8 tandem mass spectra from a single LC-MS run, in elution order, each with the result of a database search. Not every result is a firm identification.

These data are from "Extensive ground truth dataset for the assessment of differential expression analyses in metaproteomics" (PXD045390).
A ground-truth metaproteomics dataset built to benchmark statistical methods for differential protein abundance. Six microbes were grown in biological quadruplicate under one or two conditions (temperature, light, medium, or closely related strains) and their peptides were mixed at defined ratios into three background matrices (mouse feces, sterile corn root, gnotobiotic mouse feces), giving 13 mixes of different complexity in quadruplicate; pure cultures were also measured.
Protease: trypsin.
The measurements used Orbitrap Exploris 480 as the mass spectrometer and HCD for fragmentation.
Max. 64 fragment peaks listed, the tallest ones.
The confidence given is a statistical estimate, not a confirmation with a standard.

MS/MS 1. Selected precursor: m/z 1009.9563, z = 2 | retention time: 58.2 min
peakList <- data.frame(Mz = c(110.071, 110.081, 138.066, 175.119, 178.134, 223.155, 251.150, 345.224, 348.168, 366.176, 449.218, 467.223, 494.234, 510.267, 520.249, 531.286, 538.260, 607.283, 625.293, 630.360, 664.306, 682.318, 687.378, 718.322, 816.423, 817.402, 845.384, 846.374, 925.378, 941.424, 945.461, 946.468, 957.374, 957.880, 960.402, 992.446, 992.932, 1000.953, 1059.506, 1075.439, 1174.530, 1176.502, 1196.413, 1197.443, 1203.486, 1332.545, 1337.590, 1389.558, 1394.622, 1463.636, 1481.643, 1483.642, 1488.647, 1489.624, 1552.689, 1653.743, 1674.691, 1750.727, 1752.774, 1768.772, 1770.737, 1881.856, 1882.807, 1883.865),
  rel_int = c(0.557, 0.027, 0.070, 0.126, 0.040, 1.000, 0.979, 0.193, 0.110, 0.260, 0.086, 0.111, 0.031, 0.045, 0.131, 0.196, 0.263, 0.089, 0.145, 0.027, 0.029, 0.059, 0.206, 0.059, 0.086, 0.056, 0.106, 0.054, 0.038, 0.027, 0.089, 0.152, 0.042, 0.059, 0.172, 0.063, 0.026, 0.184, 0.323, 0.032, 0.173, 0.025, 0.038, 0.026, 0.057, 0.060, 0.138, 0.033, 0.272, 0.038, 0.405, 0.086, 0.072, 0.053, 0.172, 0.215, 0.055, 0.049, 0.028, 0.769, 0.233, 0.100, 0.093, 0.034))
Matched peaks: 175.119 [y1], 345.224 [y3], 531.286 [y5], 630.360 [y6], 687.378 [y7], 816.423 [y8], 945.461 [y9], 1059.506 [y10], 1174.530 [y11], 1337.590 [y12], 1394.622 [y13], 1481.643 [y14], 1552.689 [y15], 1653.743 [y16], 1768.772 [y17], 1881.856 [y18], 941.424 [y18(2+)], 251.150 [b2], 366.176 [b3], 467.223 [b4], 538.260 [b5], 625.293 [b6], 682.318 [b7], 845.384 [b8], 960.402 [b9], 1203.486 [b11], 1332.545 [b12], 1389.558 [b13], 1488.647 [b14], 1674.691 [b16], 1463.636 [y14-18], 1750.727 [y17-18], 348.168 [b3-18], 449.218 [b4-18], 520.249 [b5-18], 607.283 [b6-18], 664.306 [b7-18], 223.155 [a2], 510.267 [a5], 1000.953 [p-18(2+)], 110.071 [Imm-H]
Top candidate: HIDTASGYDNEEGVGEGIR - high
Matched intensity: 86%
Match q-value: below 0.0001
Order not shown by the fragments: G15-E16, G17-I18

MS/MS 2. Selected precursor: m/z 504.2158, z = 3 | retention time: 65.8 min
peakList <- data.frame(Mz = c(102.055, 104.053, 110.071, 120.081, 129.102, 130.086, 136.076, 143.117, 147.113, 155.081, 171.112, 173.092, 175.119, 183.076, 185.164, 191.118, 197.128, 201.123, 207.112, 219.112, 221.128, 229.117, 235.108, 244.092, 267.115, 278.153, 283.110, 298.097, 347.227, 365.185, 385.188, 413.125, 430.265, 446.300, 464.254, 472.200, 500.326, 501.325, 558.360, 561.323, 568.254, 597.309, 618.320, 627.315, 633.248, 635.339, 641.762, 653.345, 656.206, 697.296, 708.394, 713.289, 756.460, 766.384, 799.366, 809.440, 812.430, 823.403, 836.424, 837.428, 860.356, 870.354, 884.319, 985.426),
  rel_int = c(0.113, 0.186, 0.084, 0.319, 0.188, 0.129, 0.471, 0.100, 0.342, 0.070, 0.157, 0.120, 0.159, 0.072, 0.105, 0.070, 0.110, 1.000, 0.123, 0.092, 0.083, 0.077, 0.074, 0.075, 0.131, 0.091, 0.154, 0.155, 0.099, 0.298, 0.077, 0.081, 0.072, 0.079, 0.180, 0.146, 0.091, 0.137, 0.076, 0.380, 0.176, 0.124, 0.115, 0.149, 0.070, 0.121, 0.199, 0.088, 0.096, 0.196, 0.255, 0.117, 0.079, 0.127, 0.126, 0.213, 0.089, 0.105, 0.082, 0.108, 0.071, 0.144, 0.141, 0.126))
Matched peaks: 147.113 [y1], 278.153 [y2], 365.185 [y3], 464.254 [y4], 627.315 [y5], 799.366 [y7], 985.426 [y9], 641.762 [y11(2+)], 229.117 [b2], 884.319 [b8], 129.102 [y1-18], 130.086 [y1-17], 633.248 [y11-17(2+)], 201.123 [a2], 244.092 [int. DAG], 413.125 [int. C(cam)HD], 104.053 [Imm-M], 110.071 [Imm-H], 136.076 [Imm-Y]
Top candidate: DIC(cam)HDAGDYVSMK - high
Matched intensity: 41%
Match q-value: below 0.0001
Order not shown by the fragments: D1-I2, C3-H4, D5-A6, G7-D8

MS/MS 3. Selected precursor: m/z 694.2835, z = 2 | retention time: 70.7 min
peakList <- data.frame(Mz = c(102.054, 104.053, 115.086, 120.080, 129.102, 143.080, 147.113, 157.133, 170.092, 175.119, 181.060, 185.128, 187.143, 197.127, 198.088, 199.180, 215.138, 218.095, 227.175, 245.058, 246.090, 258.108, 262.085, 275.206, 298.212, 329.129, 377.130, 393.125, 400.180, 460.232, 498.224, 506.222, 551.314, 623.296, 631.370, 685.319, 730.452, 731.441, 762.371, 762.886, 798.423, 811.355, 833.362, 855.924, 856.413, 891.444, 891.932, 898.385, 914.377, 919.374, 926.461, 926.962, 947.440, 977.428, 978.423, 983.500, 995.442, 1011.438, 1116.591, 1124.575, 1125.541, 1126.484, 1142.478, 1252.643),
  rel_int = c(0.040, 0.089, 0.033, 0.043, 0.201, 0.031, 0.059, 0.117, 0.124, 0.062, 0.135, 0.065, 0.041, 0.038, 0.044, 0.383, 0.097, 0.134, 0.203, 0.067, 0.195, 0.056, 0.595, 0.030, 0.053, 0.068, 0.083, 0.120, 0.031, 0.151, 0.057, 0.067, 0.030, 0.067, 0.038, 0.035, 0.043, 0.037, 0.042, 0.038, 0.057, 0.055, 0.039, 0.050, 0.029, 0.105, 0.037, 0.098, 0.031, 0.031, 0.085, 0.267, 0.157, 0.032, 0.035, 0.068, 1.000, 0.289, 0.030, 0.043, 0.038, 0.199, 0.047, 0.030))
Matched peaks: 175.119 [y1], 460.232 [y4], 623.296 [y5], 811.355 [y7], 898.385 [y8], 995.442 [y9], 498.224 [y9(2+)], 1126.484 [y10], 262.085 [b2], 393.125 [b3], 977.428 [y9-18], 978.423 [y9-17], 198.088 [b2-64], 245.058 [b2-17], 329.129 [b3-64], 104.053 [Imm-M]
Top candidate: NM(ox)MPSGMYPGMR - high
Matched intensity: 41%
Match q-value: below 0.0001
Order not shown by the fragments: N1-M2, G6-M7, P9-M11

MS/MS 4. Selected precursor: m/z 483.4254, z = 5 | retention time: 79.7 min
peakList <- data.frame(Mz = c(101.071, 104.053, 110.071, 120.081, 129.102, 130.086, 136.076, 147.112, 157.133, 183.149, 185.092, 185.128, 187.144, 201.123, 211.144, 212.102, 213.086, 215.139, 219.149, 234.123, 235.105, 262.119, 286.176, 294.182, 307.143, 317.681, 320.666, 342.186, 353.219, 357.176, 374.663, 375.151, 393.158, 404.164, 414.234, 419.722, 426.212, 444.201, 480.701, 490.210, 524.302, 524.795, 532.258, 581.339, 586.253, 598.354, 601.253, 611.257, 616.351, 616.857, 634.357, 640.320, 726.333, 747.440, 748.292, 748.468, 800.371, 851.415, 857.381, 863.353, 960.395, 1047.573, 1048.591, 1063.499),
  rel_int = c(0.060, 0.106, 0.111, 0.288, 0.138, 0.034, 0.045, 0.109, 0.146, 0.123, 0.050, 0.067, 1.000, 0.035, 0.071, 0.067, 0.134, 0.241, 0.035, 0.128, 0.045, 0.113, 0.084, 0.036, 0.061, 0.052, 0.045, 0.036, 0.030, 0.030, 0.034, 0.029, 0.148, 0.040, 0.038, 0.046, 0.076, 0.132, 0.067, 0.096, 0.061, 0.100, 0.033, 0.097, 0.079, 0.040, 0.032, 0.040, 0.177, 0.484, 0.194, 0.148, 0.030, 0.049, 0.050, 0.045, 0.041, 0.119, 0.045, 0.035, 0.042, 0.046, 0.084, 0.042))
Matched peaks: 147.112 [y1], 307.143 [y2], 444.201 [y3], 640.320 [y5], 320.666 [y5(2+)], 851.415 [y7], 426.212 [y7(2+)], 1063.499 [y9], 532.258 [y9(2+)], 726.333 [y13(2+)], 857.381 [y15(2+)], 262.119 [b2], 393.158 [b3], 490.210 [b4], 129.102 [y1-18], 130.086 [y1-17], 375.151 [b3-18], 234.123 [a2], 342.186 [int. MPL], 611.257 [int. PDFGGH], 104.053 [Imm-M], 110.071 [Imm-H], 120.081 [Imm-F]
Top candidate: NFMPLPDFGGHHPDPNPVHC(cam)K - high
Matched intensity: 33%
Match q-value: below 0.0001
Order not shown by the fragments: N1-F2, L5-P6, D7-F8, G9-H12, P13-D14, P15-N16, P17-V18

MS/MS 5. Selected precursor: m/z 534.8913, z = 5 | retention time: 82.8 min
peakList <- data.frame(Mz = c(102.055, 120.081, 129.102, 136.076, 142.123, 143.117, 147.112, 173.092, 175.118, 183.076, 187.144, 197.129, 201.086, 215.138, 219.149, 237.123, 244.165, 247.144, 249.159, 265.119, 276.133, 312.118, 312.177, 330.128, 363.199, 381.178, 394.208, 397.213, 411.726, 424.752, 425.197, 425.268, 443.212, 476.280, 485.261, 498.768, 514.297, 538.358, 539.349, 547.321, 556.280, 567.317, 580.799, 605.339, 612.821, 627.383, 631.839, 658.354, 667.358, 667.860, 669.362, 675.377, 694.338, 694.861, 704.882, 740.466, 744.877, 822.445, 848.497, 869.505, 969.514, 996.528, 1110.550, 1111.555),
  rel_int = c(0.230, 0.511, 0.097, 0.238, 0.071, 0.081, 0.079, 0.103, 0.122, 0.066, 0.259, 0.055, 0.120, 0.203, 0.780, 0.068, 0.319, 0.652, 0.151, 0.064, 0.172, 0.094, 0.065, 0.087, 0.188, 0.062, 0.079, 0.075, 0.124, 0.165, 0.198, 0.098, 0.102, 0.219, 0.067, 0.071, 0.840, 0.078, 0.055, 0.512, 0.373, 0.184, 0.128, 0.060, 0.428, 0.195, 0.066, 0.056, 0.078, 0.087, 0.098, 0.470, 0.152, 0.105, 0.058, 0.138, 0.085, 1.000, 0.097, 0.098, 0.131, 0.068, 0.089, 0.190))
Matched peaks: 147.112 [y1], 244.165 [y2], 848.497 [y7], 424.752 [y7(2+)], 567.317 [y10(2+)], 631.839 [y11(2+)], 667.358 [y12(2+)], 1111.555 [b9], 556.280 [b9(2+)], 612.821 [b10(2+)], 669.362 [b11(2+)], 704.882 [b12(2+)], 129.102 [y1-18], 658.354 [y12-18(2+)], 605.339 [int. PHKIE], 102.055 [Imm-E], 136.076 [Imm-Y], 667.860 [y12(2+) iso1]
Top candidate: LDYRPVHTELIAEGIDPHKIEPK - fairly high
Matched intensity: 24%
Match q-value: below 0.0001
Order not shown by the fragments: L1-E9, G14-D16, P17-E21

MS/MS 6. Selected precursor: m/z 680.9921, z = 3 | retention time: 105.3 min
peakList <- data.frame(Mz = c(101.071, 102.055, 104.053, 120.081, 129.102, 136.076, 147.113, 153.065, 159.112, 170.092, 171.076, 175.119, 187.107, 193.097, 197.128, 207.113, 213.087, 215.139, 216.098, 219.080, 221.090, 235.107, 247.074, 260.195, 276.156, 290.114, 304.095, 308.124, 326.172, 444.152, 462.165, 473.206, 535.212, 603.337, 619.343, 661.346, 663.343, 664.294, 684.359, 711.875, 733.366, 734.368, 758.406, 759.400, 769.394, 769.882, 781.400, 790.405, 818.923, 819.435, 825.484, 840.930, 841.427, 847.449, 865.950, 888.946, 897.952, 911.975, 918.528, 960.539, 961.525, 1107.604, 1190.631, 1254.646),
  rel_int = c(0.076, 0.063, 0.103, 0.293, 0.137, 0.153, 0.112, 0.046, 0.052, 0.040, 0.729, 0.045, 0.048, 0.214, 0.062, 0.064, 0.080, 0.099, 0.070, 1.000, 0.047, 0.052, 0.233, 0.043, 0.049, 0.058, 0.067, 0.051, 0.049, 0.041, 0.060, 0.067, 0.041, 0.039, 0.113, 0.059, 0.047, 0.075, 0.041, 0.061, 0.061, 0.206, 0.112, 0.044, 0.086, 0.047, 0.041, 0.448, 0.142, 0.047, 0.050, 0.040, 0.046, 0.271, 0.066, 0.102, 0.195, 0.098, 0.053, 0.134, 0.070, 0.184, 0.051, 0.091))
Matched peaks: 147.113 [y1], 276.156 [y2], 619.343 [y5], 734.368 [y6], 847.449 [y7], 960.539 [y8], 1107.604 [y9], 1254.646 [y10], 684.359 [y11(2+)], 790.405 [y13(2+)], 840.930 [y14(2+)], 897.952 [y16(2+)], 247.074 [b2], 304.095 [b3], 462.165 [b5], 129.102 [y1-18], 733.366 [y12-17(2+)], 758.406 [y13-64(2+)], 781.400 [y13-18(2+)], 865.950 [y16-64(2+)], 888.946 [y16-18(2+)], 444.152 [b5-18], 219.080 [a2], 213.087 [int. PD], 216.098 [int. TN], 326.172 [int. PDL], 473.206 [int. PDLM(ox)], 102.055 [Imm-E], 104.053 [Imm-M], 120.081 [Imm-F], 841.427 [y14(2+) iso1]
Top candidate: DMGGTPDLM(ox)FIIDTNKEK - high
Matched intensity: 61%
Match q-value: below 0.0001
Order not shown by the fragments: D1-M2, P6-D7, T14-K16

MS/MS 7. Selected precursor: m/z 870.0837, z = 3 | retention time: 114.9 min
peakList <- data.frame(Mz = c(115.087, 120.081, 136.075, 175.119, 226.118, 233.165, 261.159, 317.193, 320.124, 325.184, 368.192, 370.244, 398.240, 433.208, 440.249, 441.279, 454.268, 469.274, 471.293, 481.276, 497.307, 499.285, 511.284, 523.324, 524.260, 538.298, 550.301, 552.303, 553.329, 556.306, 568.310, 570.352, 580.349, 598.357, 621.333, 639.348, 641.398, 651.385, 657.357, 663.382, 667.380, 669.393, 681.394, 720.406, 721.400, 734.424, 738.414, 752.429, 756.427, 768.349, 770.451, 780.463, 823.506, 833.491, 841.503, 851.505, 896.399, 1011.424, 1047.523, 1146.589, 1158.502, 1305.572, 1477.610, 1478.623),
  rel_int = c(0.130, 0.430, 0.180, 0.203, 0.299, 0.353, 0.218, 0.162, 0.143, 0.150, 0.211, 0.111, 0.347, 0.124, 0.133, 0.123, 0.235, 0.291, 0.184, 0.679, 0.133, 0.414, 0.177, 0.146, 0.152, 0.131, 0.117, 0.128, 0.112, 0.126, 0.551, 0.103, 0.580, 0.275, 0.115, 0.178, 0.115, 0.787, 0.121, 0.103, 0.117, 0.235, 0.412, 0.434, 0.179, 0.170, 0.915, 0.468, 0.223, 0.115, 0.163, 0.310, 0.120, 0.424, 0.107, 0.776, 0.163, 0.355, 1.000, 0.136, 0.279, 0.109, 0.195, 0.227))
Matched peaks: 175.119 [y1], 1047.523 [y9], 524.260 [y9(2+)], 1146.589 [y10], 120.081 [Imm-F]
Top candidate: MNQEVM(ox)NLFNPQVPAQNFDSIR - low; alternatively M(ox)NQEVMNLFNPQVPAQNFDSIR - very low
The site of the modification is ambiguous.
Further peaks fit a co-eluting peptide: LFGDFFDQC(cam)YQAAR (2+), giving 261.159 [b2], 317.193 [y3], 433.208 [b4], 768.349 [y6], 896.399 [y7], 1011.424 [y8], 1158.502 [y9], 1305.572 [y10], 1477.610 [y12]

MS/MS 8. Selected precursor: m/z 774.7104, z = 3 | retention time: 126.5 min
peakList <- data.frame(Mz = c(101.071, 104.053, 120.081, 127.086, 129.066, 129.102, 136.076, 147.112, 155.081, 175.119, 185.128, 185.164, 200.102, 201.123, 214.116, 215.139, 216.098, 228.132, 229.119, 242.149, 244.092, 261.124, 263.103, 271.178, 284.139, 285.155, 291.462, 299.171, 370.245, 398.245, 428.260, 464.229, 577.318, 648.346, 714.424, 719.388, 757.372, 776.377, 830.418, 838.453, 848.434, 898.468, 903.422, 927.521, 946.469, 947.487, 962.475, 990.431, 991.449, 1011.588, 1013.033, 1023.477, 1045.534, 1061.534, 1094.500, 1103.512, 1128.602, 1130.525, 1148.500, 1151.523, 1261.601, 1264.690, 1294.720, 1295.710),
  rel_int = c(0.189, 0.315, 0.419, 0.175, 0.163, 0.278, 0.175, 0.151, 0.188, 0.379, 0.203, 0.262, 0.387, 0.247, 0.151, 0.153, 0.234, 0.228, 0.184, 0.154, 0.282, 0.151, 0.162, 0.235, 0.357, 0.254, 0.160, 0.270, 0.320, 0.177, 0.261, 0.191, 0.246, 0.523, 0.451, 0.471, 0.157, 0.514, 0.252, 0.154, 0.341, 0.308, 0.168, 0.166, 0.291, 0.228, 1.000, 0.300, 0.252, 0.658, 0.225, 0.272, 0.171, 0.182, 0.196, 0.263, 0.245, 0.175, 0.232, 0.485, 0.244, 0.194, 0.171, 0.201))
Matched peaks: 175.119 [y1], 464.229 [y4], 577.318 [y5], 648.346 [y6], 719.388 [y7], 848.434 [y8], 962.475 [y9], 1061.534 [y10], 903.422 [b10], 1148.500 [b12], 1261.601 [b13], 830.418 [y8-18], 228.132 [a3], 216.098 [int. SGA], 244.092 [int. GAD], 104.053 [Imm-M], 120.081 [Imm-F]
Top candidate: GTPGFSGADLMNLVNEAALM(ox)AAR - fairly high
Matched intensity: 33%
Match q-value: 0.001
Order not shown by the fragments: G1-L10, M11-N12, M20-A22